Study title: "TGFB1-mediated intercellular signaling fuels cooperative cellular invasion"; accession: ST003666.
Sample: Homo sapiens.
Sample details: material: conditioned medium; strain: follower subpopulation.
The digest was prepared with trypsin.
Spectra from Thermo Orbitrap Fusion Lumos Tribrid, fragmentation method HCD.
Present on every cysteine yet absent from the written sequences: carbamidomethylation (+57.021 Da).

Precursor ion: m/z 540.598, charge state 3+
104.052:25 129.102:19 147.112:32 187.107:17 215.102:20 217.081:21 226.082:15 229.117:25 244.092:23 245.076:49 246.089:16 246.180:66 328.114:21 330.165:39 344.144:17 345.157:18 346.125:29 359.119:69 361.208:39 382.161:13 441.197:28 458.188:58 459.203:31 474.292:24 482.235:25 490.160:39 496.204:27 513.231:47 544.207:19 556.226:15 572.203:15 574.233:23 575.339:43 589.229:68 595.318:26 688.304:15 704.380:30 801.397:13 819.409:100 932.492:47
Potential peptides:
- VDENMVIDETLDVK, probability 99%
Formula: C68H114N16O27S | Monoisotopic mass: 1618.7760 Da | Intensity explained: 79% | Backbone bonds with an ion: 12 of 13 | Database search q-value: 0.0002 | Protein match: Amyloid beta precursor like protein 2 (APLP2, Q06481) | Organism: Homo sapiens | Residues whose order the peaks leave open: V1-D2
Fragment matches:
* 104.052 = imm(M)
* 129.102 = y1-H2O
* 147.112 = y1
* 187.107 = a2
* 215.102 = b2
* 217.081 = internal DE-CO
* 226.082 = internal EN-H2O
* 229.117 = internal ID
* 244.092 = internal EN
* 245.076 = internal DE
* 246.089 = internal NM
* 246.180 = y2
* 328.114 = internal DET-H2O
* 330.165 = internal TLD
* 344.144 = b3
* 345.157 = internal NMV
* 346.125 = internal DET
* 359.119 = internal DEN
* 361.208 = y3
* 458.188 = b4
* 474.292 = y4
* 490.160 = internal DENM
* 572.203 = b5-NH3
* 575.339 = y5
* 589.229 = b5
* 704.380 = y6
* 801.397 = y7-H2O
* 819.409 = y7
* 932.492 = y8